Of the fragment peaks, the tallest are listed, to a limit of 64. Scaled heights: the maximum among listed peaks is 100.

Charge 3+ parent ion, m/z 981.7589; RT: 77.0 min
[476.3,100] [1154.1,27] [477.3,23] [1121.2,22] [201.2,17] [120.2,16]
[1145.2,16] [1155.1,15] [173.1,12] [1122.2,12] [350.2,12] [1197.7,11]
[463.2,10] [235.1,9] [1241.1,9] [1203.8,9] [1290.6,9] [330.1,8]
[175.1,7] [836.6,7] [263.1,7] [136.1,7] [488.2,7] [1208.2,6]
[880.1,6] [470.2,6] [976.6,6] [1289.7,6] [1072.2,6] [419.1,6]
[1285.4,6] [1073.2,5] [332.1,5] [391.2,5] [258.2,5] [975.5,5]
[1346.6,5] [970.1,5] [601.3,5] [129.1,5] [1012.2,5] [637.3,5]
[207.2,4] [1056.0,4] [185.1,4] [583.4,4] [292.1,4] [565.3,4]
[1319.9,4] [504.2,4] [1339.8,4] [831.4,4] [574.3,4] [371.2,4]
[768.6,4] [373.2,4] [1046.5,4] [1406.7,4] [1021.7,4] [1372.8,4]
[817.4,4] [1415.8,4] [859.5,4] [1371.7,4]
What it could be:
1. LSFDSSPTSSTDGHSSYGLDSGFC[+31.9898]TISR: 0.25
Annotation:
[476.3,100] [y4] [1154.1,27] [y22²⁺] [477.3,23] [y4 M+1] [1121.2,22] [none] [201.2,17] [b2] [120.2,16] [immonium F]
[1145.2,16] [y22-H2O²⁺] [1155.1,15] [none] [173.1,12] [a2] [1122.2,12] [none] [350.2,12] [none] [1197.7,11] [y23²⁺]
[463.2,10] [b4] [235.1,9] [none] [1241.1,9] [y24²⁺] [1203.8,9] [none] [1290.6,9] [none] [330.1,8] [b3-H2O]
[175.1,7] [y1] [836.6,7] [none] [263.1,7] [none] [136.1,7] [immonium Y] [488.2,7] [none] [1208.2,6] [none]
[880.1,6] [none] [470.2,6] [none] [976.6,6] [none] [1289.7,6] [none] [1072.2,6] [none] [419.1,6] [none]
[1285.4,6] [none] [1073.2,5] [none] [332.1,5] [none] [391.2,5] [none] [258.2,5] [none] [975.5,5] [none]
[1346.6,5] [none] [970.1,5] [none] [601.3,5] [none] [129.1,5] [none] [1012.2,5] [none] [637.3,5] [b6]
[207.2,4] [none] [1056.0,4] [none] [185.1,4] [none] [583.4,4] [none] [292.1,4] [none] [565.3,4] [none]
[1319.9,4] [none] [504.2,4] [none] [1339.8,4] [none] [831.4,4] [y15²⁺] [574.3,4] [none] [371.2,4] [none]
[768.6,4] [none] [373.2,4] [none] [1046.5,4] [none] [1406.7,4] [none] [1021.7,4] [b20²⁺] [1372.8,4] [none]
[817.4,4] [b8-H2O] [1415.8,4] [y27²⁺] [859.5,4] [none] [1371.7,4] [none]

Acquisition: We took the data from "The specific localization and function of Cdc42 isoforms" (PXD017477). The origin of the sample is Homo sapiens. Sample conditions: strain: HEK; material: cell lysate; extract: GFP-Trap immunoprecipitation, on-bead trypsin/LysC digest; time: 2 days after transfection. The proteins had been digested by trypsin. Fragmentation by HCD; spectra measured on Orbitrap Fusion. MS2 resolution: low (0.5 m/z tolerance).